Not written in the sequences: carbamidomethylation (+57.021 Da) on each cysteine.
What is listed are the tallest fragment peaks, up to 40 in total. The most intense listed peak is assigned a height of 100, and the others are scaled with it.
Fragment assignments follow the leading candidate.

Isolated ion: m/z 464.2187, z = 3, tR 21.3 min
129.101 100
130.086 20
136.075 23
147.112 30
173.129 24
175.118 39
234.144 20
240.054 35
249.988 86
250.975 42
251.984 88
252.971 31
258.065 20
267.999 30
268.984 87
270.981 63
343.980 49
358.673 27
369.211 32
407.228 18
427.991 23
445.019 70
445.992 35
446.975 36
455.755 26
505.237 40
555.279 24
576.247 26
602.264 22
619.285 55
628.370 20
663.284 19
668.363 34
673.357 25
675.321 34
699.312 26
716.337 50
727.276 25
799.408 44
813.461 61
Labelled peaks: y1 175.12 | y4 505.24 | y5 619.29 | y6 716.34 | y6++ 358.67 | b5 576.25 | b6 675.32 | y5-NH3 602.26 | y6-NH3 699.31
What it could be:
#1 TGKECVPNSNER - 90%
Modifications: only the fixed ones
Chemical formula: C54H91N19O22S
Mass error: +2.6 ppm
Share of listed intensity explained: 20%
Bonds covered: 5 of 11
Protein match: Serotransferrin (TF, Q29443)
Species: Bos taurus

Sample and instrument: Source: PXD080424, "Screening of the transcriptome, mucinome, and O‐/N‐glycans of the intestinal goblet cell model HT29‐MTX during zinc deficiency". Origin (species): Homo sapiens. Peptides were generated by digestion with trypsin. The spectra come from Orbitrap Eclipse, and fragmentation was by HCD.